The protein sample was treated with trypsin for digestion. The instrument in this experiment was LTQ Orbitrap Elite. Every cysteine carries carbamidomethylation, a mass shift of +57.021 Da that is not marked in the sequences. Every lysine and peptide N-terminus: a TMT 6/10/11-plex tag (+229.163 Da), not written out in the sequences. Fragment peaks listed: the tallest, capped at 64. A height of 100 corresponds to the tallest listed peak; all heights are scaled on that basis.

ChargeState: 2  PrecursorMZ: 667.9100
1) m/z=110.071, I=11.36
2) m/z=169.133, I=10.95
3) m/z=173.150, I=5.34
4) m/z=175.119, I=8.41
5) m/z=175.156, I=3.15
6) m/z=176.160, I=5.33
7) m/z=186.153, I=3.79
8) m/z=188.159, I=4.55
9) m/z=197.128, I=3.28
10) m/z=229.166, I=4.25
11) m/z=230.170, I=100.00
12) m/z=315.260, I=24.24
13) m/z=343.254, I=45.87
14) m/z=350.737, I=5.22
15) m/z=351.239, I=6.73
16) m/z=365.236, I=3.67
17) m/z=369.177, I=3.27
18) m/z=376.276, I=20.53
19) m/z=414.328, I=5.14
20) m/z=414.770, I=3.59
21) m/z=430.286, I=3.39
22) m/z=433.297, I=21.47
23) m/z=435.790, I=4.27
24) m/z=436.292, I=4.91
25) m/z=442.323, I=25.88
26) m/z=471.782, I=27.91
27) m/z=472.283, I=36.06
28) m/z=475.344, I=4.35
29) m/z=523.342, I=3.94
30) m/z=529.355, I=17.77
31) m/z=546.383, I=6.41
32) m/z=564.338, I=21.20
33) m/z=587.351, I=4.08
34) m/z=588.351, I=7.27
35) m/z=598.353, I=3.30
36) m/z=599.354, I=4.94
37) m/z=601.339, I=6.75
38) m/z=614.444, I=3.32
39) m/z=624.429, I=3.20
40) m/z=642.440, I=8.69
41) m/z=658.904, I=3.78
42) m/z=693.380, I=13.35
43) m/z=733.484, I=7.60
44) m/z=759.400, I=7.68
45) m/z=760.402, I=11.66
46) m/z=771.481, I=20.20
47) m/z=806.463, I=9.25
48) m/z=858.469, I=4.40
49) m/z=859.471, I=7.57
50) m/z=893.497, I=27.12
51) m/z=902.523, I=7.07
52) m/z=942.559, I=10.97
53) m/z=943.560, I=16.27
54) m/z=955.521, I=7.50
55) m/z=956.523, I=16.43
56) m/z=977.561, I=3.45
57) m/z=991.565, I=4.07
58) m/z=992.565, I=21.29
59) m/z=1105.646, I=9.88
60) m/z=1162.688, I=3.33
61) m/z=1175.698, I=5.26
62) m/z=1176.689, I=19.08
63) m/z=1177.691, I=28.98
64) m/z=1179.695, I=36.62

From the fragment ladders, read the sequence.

The precursor at m/z 667.9100 with charge 2+ has a neutral mass of 1333.805 Da.

Beginning at water plus a proton (19.018), read the y ions from the C-terminus:
y1 376.276: +357.258 = K(+229.16)
y2 433.297: +57.021 = G
y3 564.338: +131.041 = M
y4 693.380: +129.042 = E
y5 806.463: +113.083 = L/I
y6 893.497: +87.034 = S
y7 992.565: +99.068 = V
Last y -> MH+ (whole peptide): 342.25 = L/I with the terminal +229.16

b series from the N-terminal end, starting value H+ (1.007):
b1 343.254: +342.247 = L/I with the terminal +229.16
b2 442.323: +99.069 = V
b3 529.355: +87.032 = S
b4 642.440: +113.085 = L/I
b5 771.481: +129.041 = E
b6 902.523: +131.042 = M
What remains between the final b ion and the whole peptide (MH+, less water)? 414.28 = a gap (could be G + K(+229.16), in either order)

Sequence matched: LVSLEMGK (theoretical mass 1333.805 Da). The masses do not tell L from I, so that choice is not read from the ladders.

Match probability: 99%
Explained peaks:
ion	m/z
intact tag	230.170
b1	343.254
y6	893.497
b2	442.323
a1	315.260
y2	433.297
y7	992.565
y3	564.338
y1	376.276
b5	771.481
b3	529.355
y4	693.380
y5	806.463
b4	642.440
b6	902.523
a2	414.328
precursor-H2O++	658.904
a4	614.444
b4-H2O	624.429